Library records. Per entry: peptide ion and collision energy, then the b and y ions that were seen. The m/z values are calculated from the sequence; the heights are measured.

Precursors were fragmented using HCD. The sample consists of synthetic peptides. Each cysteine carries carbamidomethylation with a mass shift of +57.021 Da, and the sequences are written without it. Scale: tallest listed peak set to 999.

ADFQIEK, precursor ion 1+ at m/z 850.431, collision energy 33
[
147.1128 = 190 "y1+"
187.0713 = 80 "b2+"
334.1397 = 549 "b3+"
389.2395 = 529 "y3+"
462.1983 = 999 "b4+"
517.2980 = 130 "y4+"
575.2824 = 290 "b5+"
664.3665 = 470 "y5+"
704.3250 = 60 "b6+"
779.3934 = 50 "y6+"
]

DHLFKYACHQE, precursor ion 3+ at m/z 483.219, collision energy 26
[
148.0604 = 260 "y1+"
253.0931 = 999 "b2+"
276.1190 = 110 "y2+"
321.1739 = 40 "b5++"
366.1772 = 400 "b3+"
402.7056 = 130 "b6++"
404.1581 = 120 "y6++"
413.1779 = 70 "y3+"
438.2242 = 70 "b7++"
468.2056 = 200 "y7++"
513.2456 = 180 "b4+"
541.7398 = 330 "y8++"
573.2086 = 110 "y4+"
586.7689 = 400 "b9++"
598.2819 = 739 "y9++"
641.3406 = 80 "b5+"
644.2457 = 270 "y5+"
650.7982 = 90 "b10++"
666.8113 = 30 "y10++"
807.3090 = 220 "y6+"
935.4040 = 50 "y7+"
]

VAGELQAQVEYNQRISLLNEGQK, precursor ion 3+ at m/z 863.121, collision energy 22
[
171.1128 = 105 "b2+"
357.1768 = 158 "b4+"
470.2609 = 158 "b5+"
598.3195 = 105 "b6+"
669.3566 = 158 "b7+"
781.9179 = 105 "y13++"
797.4152 = 158 "b8+"
846.4392 = 421 "y14++"
888.4785 = 105 "y8+"
895.9734 = 368 "y15++"
896.4836 = 315 "b9+"
960.0027 = 473 "y16++"
995.5212 = 999 "y17++"
1001.5626 = 105 "y9+"
1059.5505 = 789 "y18++"
1116.0925 = 526 "y19++"
1209.1246 = 368 "y21++"
1244.6432 = 158 "y22++"
]

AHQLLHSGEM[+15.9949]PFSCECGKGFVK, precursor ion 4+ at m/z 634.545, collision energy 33
[
147.1128 = 360 "y1+"
197.1284 = 50 "y3++"
209.1033 = 999 "b2+"
246.1812 = 110 "y2+"
337.1619 = 260 "b3+"
350.6981 = 110 "b6++"
374.1783 = 90 "b10+++"
393.2496 = 30 "y3+"
394.2141 = 30 "b7++"
398.2127 = 80 "y7++"
422.7249 = 70 "b8++"
450.2711 = 230 "y4+"
462.7340 = 30 "y8++"
472.5531 = 30 "y12+++"
484.5627 = 50 "b13+++"
487.2462 = 390 "b9++"
542.7493 = 110 "y9++"
560.7639 = 619 "b10++"
563.3300 = 200 "b5+"
578.3661 = 50 "y5+"
586.2654 = 130 "y10++"
609.2902 = 40 "b11++"
658.2832 = 60 "y17+++"
659.7996 = 90 "y11++"
682.8244 = 60 "b12++"
700.3889 = 70 "b6+"
708.3259 = 410 "y12++"
714.9766 = 20 "b19+++"
726.3405 = 50 "b13++"
733.6725 = 30 "y19+++"
776.3588 = 70 "y20+++"
781.8436 = 30 "y13++"
787.4210 = 30 "b7+"
795.4182 = 280 "y7+"
874.8757 = 40 "y15++"
918.3917 = 60 "y16++"
924.4608 = 160 "y8+"
973.4850 = 80 "b9+"
986.9211 = 40 "y17++"
1043.4631 = 20 "y18++"
1084.4915 = 160 "y9+"
1120.5204 = 90 "b10+"
1171.5234 = 330 "y10+"
1318.5918 = 40 "y11+"
1415.6447 = 70 "y12+"
]

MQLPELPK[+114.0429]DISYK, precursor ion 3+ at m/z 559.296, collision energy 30
[
147.1128 = 160 "y1+"
199.1077 = 80 "y3++"
260.1064 = 709 "b2+"
310.1761 = 80 "y2+"
373.1904 = 250 "b3+"
397.2082 = 120 "y3+"
482.7585 = 999 "y7++"
510.2922 = 130 "y4+"
539.3006 = 150 "y8++"
599.2858 = 130 "b5+"
625.3192 = 290 "y5+"
652.3483 = 869 "y10++"
708.8903 = 370 "y11++"
712.3698 = 120 "b6+"
772.9196 = 20 "y12++"
867.4570 = 80 "y6+"
964.5098 = 629 "y7+"
1077.5939 = 100 "y8+"
1206.6365 = 60 "y9+"
1303.6892 = 60 "y10+"
]

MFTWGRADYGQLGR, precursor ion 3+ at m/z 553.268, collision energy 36
[
175.1190 = 100 "y1+"
232.1404 = 50 "y2+"
279.1162 = 100 "b2+"
345.2245 = 60 "y3+"
380.1638 = 40 "b3+"
473.2831 = 30 "y4+"
530.3045 = 80 "y5+"
546.7809 = 230 "y10++"
639.8206 = 440 "y11++"
690.3444 = 999 "y12++"
693.3679 = 340 "y6+"
763.8786 = 470 "y13++"
808.3948 = 70 "y7+"
850.4028 = 10 "b7+"
879.4319 = 110 "y8+"
965.4298 = 10 "b8+"
]

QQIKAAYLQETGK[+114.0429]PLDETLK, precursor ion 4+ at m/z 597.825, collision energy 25
[
147.1128 = 30 "y1+"
257.1244 = 30 "b2+"
370.2085 = 10 "b3+"
402.2242 = 40 "b7++"
408.2291 = 410 "y7++"
458.7662 = 40 "b8++"
490.2871 = 30 "y4+"
522.7955 = 40 "b9++"
525.2826 = 90 "b13+++"
529.2980 = 60 "y8++"
557.8088 = 30 "y9++"
587.3168 = 70 "b10++"
605.3141 = 140 "y5+"
608.3326 = 140 "y10++"
666.3513 = 180 "b12++"
672.8539 = 100 "y11++"
673.6968 = 20 "y17+++"
711.3914 = 70 "y18+++"
718.3981 = 60 "y6+"
736.8832 = 160 "y12++"
754.0776 = 30 "y19+++"
787.4203 = 130 "b13++"
793.4252 = 100 "y13++"
803.4410 = 40 "b7+"
815.4509 = 999 "y7+"
874.9569 = 40 "y14++"
916.5251 = 40 "b8+"
1114.6102 = 20 "y9+"
]

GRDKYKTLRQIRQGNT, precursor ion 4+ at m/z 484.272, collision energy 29
[
120.0655 = 222 "y1+"
310.6612 = 111 "b5++"
329.1568 = 444 "b3+"
374.7086 = 555 "b6++"
457.2518 = 444 "b4+"
493.2793 = 111 "y12+++"
535.9777 = 333 "y13+++"
543.3123 = 333 "y9++"
567.6604 = 111 "b14+++"
593.8362 = 999 "y10++"
605.6747 = 777 "b15+++"
620.3151 = 111 "b5+"
657.8837 = 555 "y11++"
739.4153 = 111 "y12++"
]

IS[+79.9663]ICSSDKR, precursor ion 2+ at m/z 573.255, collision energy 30
[
175.1190 = 200 "y1+"
281.0897 = 40 "b2+"
303.2139 = 999 "y2+"
376.6714 = 270 "y6++"
418.2408 = 40 "y3+"
433.2134 = 120 "y7++"
505.2729 = 90 "y4+"
516.7126 = 50 "y8++"
592.3049 = 470 "y5+"
752.3356 = 629 "y6+"
865.4196 = 80 "y7+"
1032.4180 = 30 "y8+"
]

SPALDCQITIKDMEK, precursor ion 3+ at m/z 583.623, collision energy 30
[
147.1128 = 240 "y1+"
185.0921 = 430 "b2+"
256.1292 = 420 "b3+"
276.1554 = 80 "y2+"
325.6625 = 20 "y5++"
369.2133 = 90 "b4+"
382.2046 = 20 "y6++"
407.1959 = 180 "y3+"
432.7284 = 90 "y7++"
484.2402 = 60 "b5+"
489.2704 = 20 "y8++"
522.2228 = 130 "y4+"
633.3151 = 340 "y10++"
644.2708 = 20 "b6+"
650.3178 = 270 "y5+"
671.8372 = 30 "b12++"
690.8285 = 649 "y11++"
747.3705 = 659 "y12++"
763.4019 = 170 "y6+"
772.3294 = 90 "b7+"
782.8891 = 999 "y13++"
831.4155 = 130 "y14++"
864.4495 = 539 "y7+"
977.5336 = 180 "y8+"
1105.5922 = 70 "y9+"
1380.6498 = 20 "y11+"
]